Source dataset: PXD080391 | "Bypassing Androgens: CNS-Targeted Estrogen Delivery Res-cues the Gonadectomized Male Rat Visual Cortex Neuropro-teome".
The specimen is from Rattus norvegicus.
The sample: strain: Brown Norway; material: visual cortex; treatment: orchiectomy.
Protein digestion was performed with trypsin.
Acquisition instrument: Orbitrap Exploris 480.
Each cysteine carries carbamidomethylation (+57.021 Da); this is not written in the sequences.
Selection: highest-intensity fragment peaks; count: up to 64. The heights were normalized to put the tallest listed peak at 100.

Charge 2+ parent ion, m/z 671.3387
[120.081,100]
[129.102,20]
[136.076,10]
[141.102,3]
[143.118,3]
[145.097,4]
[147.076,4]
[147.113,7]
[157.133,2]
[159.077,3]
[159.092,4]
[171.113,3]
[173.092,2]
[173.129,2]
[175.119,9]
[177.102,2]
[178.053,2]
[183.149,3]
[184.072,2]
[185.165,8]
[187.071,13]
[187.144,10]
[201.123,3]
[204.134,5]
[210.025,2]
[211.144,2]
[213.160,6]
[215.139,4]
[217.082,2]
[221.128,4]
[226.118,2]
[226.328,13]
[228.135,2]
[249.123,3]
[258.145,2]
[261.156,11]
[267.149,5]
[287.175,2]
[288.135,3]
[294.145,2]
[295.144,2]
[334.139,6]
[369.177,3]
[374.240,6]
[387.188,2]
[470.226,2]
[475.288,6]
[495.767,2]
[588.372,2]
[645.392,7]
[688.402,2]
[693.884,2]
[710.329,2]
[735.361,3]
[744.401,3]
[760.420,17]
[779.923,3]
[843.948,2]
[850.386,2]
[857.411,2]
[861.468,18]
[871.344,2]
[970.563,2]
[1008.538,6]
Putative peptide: EGFFTN[Deamidated]GLTLGGK
Probability correct: 0.99
Runners-up: none
PTMs: deamidation on N6
Chemical formula: C61H92N14O20
Theoretical neutral mass: 1340.6612 Da
Mass error: +1.2 ppm
Cleavages seen: 11 of 12
Source protein: Profilin-2 (Pfn2, Q9EPC6)
Measured neutral mass: 1340.663 Da
Fragment annotation: immonium F = 120.08, y(1)-18 = 129.10, y(9) = 861.47, y(8) = 760.42, b(2) = 187.07, y(3) = 261.16, int(LT-28) = 187.14, y(7) = 645.39, y(1) = 147.11, y(10) = 1008.54, y(4) = 374.24, b(3) = 334.14, y(5) = 475.29, int(FF-28) = 267.15, y(2) = 204.13, int(LT) = 215.14, int(FT-28) = 221.13, int(FT) = 249.12, int(GL) = 171.11, a(2) = 159.08, int(GL-28) = 143.12, int(LGG) = 228.14, y(6) = 588.37, int(TN[Deamidated]GL) = 387.19, y(10)-18^2+ = 495.77, int(TN[Deamidated]) = 217.08, int(FF) = 295.14